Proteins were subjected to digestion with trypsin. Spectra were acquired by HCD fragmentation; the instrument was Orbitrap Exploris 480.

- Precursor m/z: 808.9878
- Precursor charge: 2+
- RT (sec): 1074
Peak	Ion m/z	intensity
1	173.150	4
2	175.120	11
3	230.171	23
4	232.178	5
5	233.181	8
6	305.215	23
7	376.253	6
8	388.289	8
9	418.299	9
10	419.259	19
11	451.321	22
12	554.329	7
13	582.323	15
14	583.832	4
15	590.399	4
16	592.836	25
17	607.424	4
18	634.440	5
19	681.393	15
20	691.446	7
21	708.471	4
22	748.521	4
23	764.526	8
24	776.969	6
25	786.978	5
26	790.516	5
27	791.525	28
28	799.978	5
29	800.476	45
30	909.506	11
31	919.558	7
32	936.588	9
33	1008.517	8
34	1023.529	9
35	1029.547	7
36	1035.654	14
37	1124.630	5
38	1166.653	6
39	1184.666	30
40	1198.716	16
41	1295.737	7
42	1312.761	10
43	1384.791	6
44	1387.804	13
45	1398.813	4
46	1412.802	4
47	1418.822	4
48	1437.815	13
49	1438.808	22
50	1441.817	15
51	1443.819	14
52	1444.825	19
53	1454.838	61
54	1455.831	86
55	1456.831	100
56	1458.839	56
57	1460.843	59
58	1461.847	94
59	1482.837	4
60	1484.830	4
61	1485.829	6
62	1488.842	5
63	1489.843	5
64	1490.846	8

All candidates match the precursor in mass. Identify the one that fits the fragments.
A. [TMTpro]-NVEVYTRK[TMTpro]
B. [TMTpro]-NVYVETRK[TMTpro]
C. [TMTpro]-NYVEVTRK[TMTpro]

The answer is C, [TMTpro]-NYVEVTRK[TMTpro]. b and y ions matched to peaks: 8 for A, 10 for B and 12 for C.

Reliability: almost certain, 99%
Fragment assignments:
m/z 451.321: y1
m/z 607.424: y2
m/z 708.471: y3
m/z 936.588: y5
m/z 1035.654: y6
m/z 1198.716: y7
m/z 419.259: b1
m/z 582.323: b2
m/z 681.393: b3
m/z 909.506: b5
m/z 1166.653: b7
m/z 583.832: b7(2+)
m/z 590.399: y2-NH3
m/z 691.446: y3-NH3
m/z 790.516: y4-NH3
m/z 919.558: y5-NH3
m/z 554.329: a2
m/z 799.978: parent-H2O(2+)
m/z 800.476: parent-NH3(2+)
m/z 305.215: whole tag